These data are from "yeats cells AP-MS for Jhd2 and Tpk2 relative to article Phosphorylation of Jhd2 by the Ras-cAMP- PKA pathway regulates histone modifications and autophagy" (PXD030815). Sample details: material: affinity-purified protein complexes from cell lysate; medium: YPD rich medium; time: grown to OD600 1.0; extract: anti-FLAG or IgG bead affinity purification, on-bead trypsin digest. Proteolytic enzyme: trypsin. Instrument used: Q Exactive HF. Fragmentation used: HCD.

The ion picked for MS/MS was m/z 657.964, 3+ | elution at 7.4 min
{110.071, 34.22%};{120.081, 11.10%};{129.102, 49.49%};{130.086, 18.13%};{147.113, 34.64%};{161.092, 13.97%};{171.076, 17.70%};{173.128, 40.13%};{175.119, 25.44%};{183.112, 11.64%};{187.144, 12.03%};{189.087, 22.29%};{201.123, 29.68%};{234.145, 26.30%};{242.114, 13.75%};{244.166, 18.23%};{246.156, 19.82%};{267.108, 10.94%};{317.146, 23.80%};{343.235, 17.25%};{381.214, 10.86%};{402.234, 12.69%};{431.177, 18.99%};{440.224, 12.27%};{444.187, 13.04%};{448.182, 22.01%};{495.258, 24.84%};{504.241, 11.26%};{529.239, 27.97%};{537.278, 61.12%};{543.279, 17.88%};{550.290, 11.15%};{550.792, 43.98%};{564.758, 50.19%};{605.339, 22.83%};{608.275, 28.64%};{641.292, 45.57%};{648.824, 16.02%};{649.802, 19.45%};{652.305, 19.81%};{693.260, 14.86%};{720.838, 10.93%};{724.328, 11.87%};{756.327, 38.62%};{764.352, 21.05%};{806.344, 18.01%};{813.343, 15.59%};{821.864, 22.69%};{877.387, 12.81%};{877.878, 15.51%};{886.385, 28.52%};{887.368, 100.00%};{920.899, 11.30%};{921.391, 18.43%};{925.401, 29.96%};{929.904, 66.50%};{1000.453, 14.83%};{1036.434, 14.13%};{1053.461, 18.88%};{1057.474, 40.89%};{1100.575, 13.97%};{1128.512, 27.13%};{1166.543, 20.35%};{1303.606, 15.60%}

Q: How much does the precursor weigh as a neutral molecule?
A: 1970.870 Da. Working: subtract the proton mass 1.00728 from the m/z, then multiply by 3.

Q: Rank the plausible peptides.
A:
* LSEDSHHLQSNNDNFSK, probability 0.99

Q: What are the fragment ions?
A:
y1+: 147.11
y2+: 234.15
y3+: 381.21
y4+: 495.26
y6+: 724.33
y8+: 925.40
y9+: 1053.46
y10+: 1166.54
y11+: 1303.61
y11++: 652.31
y12++: 720.84
y13++: 764.35
y14++: 821.86
y15++: 886.39
y16++: 929.90
b2+: 201.12
b7+: 806.34
y1-H2O+: 129.10
y1-NH3+: 130.09
y9-NH3+: 1036.43
y14-NH3++: 813.34
y15-H2O++: 877.39
y15-NH3++: 877.88
y16-H2O++: 920.90
y16-NH3++: 921.39
b2-H2O+: 183.11
a2+: 173.13
int. QSNN: 444.19
immonium H: 110.07
immonium F: 120.08

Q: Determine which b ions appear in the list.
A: b2 and b7.

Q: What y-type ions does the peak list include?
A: y1, y2, y3, y4, y6, y8, y9, y10, y11, y12, y13, y14, y15 and y16.

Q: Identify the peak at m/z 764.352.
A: m/z 764.352 represents y13++, namely the last 13 residues (SHHLQSNNDNFSK), charge 2+.

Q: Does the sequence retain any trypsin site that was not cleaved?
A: Zero.